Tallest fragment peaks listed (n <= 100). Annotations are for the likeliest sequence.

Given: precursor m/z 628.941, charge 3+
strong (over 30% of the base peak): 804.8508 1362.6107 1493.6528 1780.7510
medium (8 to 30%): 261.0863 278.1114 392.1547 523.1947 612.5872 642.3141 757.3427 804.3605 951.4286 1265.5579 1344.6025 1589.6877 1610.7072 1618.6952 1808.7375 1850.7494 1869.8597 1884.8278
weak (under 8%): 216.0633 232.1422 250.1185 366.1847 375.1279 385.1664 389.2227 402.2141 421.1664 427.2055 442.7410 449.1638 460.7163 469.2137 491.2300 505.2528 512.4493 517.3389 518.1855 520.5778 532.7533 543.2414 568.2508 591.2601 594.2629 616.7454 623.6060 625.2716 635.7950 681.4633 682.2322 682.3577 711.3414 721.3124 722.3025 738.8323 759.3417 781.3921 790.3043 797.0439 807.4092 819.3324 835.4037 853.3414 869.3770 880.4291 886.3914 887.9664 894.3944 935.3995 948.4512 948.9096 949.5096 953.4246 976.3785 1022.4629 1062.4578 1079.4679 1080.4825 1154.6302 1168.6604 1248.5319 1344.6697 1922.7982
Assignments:
232.1422  y2
505.2528  y4
642.3141  y5
757.3427  y6
894.3944  y7
951.4286  y8
1022.4629  y9
1079.4679  y10
1265.5579  y11
1362.6107  y12
1493.6528  y13
804.3605  y14²⁺
278.1114  b2
392.1547  b3
523.1947  b4
1062.4578  y10-NH3
1248.5319  y11-NH3
261.0863  b2-NH3
375.1279  b3-NH3
250.1185  a2
Candidate: NYNMPWGAGHN[Deamidated]HC[Carbamidomethyl]LGR
Assignment confidence: 0.99
Molecular formula: C80H113N27O23S2
Matched intensity: 43%
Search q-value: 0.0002
Protein: Prostacyclin synthase (PTGIS, Q16647)
Residues: 429-444
Protein's organism: Homo sapiens

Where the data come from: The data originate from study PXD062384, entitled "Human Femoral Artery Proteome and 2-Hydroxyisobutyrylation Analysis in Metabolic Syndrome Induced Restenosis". The sample analysed here came from Homo sapiens. The proteins were cleaved with trypsin. Recorded on timsTOF Pro. The software merged each recognised isotope cluster into one peak at charge 1.